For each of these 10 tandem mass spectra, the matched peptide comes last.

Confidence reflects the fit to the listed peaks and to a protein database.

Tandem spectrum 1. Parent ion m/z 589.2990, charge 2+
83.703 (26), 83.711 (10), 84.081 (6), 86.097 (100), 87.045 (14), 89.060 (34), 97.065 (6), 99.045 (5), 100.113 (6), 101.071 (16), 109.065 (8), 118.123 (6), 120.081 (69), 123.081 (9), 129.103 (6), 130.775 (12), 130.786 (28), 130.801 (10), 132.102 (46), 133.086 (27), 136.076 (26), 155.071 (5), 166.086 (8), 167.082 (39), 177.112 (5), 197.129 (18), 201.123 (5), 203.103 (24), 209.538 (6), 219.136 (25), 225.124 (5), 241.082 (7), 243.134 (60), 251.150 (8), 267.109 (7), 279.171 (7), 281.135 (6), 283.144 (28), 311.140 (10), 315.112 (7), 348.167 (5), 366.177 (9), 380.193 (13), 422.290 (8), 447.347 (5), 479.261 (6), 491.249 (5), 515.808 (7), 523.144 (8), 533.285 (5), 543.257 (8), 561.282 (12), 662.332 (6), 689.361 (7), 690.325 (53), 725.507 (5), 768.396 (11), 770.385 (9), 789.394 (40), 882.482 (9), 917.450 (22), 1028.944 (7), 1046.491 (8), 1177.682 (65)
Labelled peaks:
y1: 132.10
b2: 311.14
b4: 561.28
b5: 690.33
b6: 789.39
b7: 917.45
b8: 1046.49
y2-H2O: 243.13
a2: 283.14
a4: 533.29
a5: 662.33
int IH: 251.15
int HE: 267.11
int HEV-H2O: 348.17
int HEV: 366.18
int IHE: 380.19
int IHEV: 479.26
int YIHE: 543.26
immonium L/I: 86.10
immonium Q: 101.07
immonium F: 120.08
immonium Y: 136.08
Peptide call: FYIHEVQEL - 99%

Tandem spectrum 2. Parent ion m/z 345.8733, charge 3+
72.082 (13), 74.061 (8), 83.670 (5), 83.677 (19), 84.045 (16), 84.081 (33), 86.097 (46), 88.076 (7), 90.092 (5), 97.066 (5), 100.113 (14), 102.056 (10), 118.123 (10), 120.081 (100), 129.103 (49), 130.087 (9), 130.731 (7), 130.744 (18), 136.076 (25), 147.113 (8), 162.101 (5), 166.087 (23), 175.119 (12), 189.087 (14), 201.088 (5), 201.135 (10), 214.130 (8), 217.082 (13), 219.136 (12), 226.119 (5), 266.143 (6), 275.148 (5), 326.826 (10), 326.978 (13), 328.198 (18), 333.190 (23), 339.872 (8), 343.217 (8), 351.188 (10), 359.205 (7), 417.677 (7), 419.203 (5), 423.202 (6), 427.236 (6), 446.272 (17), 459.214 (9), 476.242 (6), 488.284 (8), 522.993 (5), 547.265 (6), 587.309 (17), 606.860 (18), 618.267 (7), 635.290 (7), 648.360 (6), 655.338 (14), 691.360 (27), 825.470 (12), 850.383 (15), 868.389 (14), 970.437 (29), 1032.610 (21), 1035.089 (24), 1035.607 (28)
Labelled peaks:
y1: 147.11
y1++: 74.06
y6++: 343.22
b2: 214.13
b3: 351.19
b5++: 275.15
b6: 648.36
y1-H2O: 129.10
y1-NH3: 130.09
b5-H2O++: 266.14
p-H2O+++: 339.87
p: 1035.61
immonium V: 72.08
immonium Q-NH3: 84.05
immonium K-NH3: 84.08
immonium L/I: 86.10
Peptide call: GRHPTVLQK - 90%

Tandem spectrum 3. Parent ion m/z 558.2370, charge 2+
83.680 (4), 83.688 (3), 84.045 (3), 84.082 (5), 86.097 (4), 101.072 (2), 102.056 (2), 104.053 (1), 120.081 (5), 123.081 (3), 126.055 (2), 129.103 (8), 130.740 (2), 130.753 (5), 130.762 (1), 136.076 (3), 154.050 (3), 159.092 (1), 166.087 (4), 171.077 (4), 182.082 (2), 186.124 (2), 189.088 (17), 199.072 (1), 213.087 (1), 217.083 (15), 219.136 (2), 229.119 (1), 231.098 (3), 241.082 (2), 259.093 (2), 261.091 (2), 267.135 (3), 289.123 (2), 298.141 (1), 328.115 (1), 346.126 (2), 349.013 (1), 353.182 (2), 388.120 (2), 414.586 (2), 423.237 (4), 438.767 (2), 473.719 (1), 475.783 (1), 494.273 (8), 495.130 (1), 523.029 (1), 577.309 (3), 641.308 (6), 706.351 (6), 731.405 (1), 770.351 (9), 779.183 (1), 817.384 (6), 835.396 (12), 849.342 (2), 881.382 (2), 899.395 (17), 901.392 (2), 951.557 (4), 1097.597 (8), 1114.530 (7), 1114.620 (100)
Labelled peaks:
y1: 166.09
y2: 267.14
y3: 423.24
y4: 494.27
y5: 641.31
y6: 770.35
y7: 899.40
b2: 217.08
b3: 346.13
b7: 849.34
y5-CH4SO: 577.31
y6-CH4SO: 706.35
y7-CH4SO: 835.40
y7-H2O: 881.38
b2-H2O: 199.07
b3-H2O: 328.12
a2: 189.09
immonium E-H2O: 84.05
immonium E: 102.06
immonium M: 104.05
immonium F: 120.08
Peptide call: SEEEM(+15.99)ARTF - 99%

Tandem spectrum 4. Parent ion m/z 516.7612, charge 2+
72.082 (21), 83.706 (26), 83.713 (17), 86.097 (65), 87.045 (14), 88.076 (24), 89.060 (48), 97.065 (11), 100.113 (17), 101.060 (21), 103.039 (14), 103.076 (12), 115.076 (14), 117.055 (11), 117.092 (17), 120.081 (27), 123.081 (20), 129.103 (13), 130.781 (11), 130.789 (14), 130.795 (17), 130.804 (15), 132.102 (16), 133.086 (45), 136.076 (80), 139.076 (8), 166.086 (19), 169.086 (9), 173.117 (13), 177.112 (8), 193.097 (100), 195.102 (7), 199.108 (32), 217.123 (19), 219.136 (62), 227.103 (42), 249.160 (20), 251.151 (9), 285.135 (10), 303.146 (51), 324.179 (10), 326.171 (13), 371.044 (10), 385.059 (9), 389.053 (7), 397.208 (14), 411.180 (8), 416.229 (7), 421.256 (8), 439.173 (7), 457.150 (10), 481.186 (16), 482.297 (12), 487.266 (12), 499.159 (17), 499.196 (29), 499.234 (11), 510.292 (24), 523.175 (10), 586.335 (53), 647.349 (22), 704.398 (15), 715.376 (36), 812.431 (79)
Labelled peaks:
y1: 166.09
y2: 303.15
y3: 416.23
y4: 487.27
y5: 586.34
y6: 715.38
y7: 812.43
y2-H2O: 285.14
a2: 193.10
int PEV: 326.17
int PEVA: 397.21
int VALH: 421.26
int PEVAL: 510.29
int PEVALH: 647.35
immonium V: 72.08
immonium L/I: 86.10
immonium F: 120.08
immonium Y: 136.08
Peptide call: GYPEVALHF - 99%

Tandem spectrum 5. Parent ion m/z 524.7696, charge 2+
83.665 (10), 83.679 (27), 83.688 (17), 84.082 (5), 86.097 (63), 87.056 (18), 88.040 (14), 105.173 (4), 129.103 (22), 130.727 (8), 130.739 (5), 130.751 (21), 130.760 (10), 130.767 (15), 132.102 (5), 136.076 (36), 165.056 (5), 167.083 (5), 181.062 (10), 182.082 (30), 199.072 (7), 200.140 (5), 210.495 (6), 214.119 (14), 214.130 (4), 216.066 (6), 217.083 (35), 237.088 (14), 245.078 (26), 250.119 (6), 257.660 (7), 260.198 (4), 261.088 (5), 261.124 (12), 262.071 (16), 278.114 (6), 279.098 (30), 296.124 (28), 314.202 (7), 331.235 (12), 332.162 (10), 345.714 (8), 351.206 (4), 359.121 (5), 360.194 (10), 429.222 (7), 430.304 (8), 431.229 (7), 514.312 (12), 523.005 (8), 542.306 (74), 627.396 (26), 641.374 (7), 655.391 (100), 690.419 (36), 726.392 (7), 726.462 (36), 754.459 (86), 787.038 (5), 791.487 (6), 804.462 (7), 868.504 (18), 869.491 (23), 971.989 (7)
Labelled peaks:
y1: 132.10
y2: 260.20
y3: 331.24
y4: 430.30
y6: 690.42
y6++: 345.71
y7: 804.46
b2: 245.08
b3: 359.12
a1: 88.04
a2: 217.08
int PYV: 360.19
int PYVA: 431.23
immonium K-NH3: 84.08
immonium L/I: 86.10
immonium N: 87.06
immonium Y: 136.08
Peptide call: DENPYVAKL - 99%

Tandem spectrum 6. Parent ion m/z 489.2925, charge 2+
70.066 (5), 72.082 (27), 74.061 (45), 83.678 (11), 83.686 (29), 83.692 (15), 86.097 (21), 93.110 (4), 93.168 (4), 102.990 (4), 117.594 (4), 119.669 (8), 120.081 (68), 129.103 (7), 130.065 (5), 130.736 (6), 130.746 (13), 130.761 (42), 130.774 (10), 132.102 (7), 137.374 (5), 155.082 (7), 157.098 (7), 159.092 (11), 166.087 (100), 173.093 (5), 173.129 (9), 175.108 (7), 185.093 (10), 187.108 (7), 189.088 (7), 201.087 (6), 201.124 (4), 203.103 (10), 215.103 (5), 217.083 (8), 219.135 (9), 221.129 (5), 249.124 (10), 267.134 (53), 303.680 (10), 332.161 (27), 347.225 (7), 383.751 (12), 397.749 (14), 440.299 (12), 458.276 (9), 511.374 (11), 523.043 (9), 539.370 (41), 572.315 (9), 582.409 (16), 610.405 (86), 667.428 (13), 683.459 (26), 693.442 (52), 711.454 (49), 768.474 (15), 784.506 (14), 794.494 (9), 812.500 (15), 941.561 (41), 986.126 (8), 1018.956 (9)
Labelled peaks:
y1: 166.09
y2: 267.13
b4: 440.30
b5: 539.37
b6: 610.41
b7: 711.45
b8: 812.50
y2-H2O: 249.12
b7-H2O: 693.44
b7-H2O++: 347.23
b8-H2O: 794.49
b8-H2O++: 397.75
a5: 511.37
a6: 582.41
a7: 683.46
a8: 784.51
int AT-H2O: 155.08
int AT: 173.09
int TT-CO: 175.11
int TT-H2O: 185.09
int TT: 203.10
immonium V: 72.08
immonium T: 74.06
immonium L/I: 86.10
immonium F: 120.08
Peptide call: GRLLVATTF - 99%

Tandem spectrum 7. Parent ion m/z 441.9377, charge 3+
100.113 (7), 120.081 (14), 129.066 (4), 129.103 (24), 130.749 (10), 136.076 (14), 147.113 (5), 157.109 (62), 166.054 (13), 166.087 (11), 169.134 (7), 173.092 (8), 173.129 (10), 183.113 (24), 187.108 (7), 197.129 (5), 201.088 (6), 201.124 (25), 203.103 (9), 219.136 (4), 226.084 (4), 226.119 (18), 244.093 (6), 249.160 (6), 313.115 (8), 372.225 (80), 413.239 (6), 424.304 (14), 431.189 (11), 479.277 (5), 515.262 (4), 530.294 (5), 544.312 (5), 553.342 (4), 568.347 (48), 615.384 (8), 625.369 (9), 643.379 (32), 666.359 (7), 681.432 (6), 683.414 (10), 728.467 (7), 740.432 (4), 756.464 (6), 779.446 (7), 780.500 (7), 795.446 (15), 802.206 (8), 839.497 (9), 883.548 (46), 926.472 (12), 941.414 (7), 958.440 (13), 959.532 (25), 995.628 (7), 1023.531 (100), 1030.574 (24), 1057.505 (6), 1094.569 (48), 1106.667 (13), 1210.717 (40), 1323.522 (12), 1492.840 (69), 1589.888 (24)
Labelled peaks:
y1: 147.11
y3: 372.23
y5: 568.35
y6: 681.43
y7: 780.50
y9: 995.63
y11: 1210.72
b2: 201.12
b5: 544.31
b6: 643.38
b7: 756.46
y1-H2O: 129.10
y10-NH3: 1106.67
y10-H2O++: 553.34
b2-H2O: 183.11
b6-H2O: 625.37
a2: 173.13
a6: 615.38
a7: 728.47
Peptide call: LSQSKVLPVPQK - 99%

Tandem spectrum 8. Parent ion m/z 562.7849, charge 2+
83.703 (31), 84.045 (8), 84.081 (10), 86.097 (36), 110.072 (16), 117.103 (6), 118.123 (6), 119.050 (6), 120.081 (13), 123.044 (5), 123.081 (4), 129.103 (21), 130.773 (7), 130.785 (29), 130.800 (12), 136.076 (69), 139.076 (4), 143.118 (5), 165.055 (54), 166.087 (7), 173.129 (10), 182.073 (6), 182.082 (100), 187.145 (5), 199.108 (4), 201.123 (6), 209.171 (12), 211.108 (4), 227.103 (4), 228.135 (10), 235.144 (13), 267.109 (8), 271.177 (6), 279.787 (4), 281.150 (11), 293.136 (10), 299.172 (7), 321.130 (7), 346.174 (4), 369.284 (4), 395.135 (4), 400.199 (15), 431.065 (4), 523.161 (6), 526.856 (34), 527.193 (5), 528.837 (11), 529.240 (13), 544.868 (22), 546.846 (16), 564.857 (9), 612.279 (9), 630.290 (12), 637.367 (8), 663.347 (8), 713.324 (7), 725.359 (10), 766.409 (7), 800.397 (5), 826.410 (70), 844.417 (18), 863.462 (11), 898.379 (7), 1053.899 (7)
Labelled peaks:
y1: 182.08
y2: 281.15
b3: 400.20
b4: 529.24
b5: 630.29
b7: 844.42
b5-H2O: 612.28
b7-H2O: 826.41
a2: 235.14
int TV-CO: 173.13
int TV: 201.12
int HE: 267.11
immonium E-H2O: 84.05
immonium L/I: 86.10
immonium H: 110.07
immonium Y: 136.08
Peptide call: YVHETLTVY - 99%

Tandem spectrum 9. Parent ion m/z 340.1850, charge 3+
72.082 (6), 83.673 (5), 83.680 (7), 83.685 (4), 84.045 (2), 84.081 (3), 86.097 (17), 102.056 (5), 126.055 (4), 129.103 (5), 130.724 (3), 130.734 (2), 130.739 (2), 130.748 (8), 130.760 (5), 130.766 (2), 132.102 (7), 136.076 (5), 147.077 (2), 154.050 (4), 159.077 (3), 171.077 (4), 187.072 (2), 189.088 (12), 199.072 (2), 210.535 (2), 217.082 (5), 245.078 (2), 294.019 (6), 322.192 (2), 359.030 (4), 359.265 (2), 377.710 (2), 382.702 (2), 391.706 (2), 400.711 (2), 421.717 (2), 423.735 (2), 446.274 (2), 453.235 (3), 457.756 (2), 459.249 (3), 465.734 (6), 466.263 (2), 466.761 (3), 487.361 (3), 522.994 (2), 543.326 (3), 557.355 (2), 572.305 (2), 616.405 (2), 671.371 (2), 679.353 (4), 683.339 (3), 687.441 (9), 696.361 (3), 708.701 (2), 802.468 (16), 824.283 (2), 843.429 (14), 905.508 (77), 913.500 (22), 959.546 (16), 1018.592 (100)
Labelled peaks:
y1: 132.10
y3: 359.27
y4: 487.36
y5: 616.41
y6: 687.44
y7: 802.47
y8++: 466.26
b2: 217.08
y8-H2O: 913.50
b2-H2O: 199.07
a2: 189.09
immonium V: 72.08
immonium E-H2O: 84.05
immonium K-NH3: 84.08
immonium L/I: 86.10
immonium E: 102.06
Peptide call: SEDAEKKVL - 99%

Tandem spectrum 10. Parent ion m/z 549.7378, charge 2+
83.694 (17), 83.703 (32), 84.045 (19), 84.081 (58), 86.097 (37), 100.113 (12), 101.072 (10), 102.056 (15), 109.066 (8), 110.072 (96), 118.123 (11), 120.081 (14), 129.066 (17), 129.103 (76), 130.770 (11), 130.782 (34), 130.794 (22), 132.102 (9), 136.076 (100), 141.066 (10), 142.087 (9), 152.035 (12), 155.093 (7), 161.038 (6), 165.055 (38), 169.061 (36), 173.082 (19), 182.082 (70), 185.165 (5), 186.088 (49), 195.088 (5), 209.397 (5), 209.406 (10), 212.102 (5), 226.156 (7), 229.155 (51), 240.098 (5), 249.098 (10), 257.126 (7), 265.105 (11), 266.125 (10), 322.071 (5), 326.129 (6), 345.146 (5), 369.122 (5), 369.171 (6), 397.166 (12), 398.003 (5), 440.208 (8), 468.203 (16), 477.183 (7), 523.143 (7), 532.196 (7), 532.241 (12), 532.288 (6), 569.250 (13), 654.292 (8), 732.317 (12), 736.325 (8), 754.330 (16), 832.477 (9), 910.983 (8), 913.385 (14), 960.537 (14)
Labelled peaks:
y1: 182.08
y2: 345.15
y5: 654.29
y8: 913.39
b2: 186.09
b3: 257.13
b8: 754.33
b2-NH3: 169.06
b3-NH3: 240.10
b8-H2O: 736.33
int GMH: 326.13
int AGMH: 397.17
immonium Q-NH3: 84.05
immonium Q: 101.07
immonium H: 110.07
immonium Y: 136.08
Peptide call: GQAGMHATYY - 99%

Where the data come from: Sample: Homo sapiens. About 98 million thawed leukemic blasts were snap-frozen. MHC class I peptides were immunopurified and analysed by label-free LC-MS/MS on a Q Exactive HF, mostly in two technical replicates per sample. Protease: none. Mass spectrometer: Q Exactive HF.